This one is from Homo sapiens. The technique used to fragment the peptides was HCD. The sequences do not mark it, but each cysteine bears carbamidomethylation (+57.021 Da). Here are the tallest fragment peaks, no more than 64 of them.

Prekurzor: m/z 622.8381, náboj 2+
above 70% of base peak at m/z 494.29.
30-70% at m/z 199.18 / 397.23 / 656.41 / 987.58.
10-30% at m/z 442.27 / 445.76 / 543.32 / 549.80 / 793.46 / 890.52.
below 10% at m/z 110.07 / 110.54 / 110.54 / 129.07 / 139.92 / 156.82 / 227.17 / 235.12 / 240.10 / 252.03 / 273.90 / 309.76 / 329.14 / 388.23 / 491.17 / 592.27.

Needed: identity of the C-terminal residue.
R (arginine).

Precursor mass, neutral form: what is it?
Mass (neutral) 1243.662 Da, computed as (m/z − 1.00728) × 2.

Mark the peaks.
{"442.27": "y4", "543.32": "y5", "656.41": "y6", "793.46": "y7", "397.23": "y7^2", "890.52": "y8", "445.76": "y8^2", "987.58": "y9", "494.29": "y9^2", "388.23": "y7-H2O^2", "549.80": "y10-NH3^2", "240.10": "b2-H2O", "235.12": "int(PH)", "110.07": "Imm-H"}

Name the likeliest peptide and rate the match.
EQPPHLTPGIR - almost certain, 99%

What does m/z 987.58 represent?
m/z 987.58 represents y9, namely the last 9 residues (PPHLTPGIR), charge 1+.

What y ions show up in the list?
y4, y5, y6, y7, y8 and y9.

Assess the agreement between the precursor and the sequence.
Calculated m/z 622.8409 implies an error of -4.6 ppm.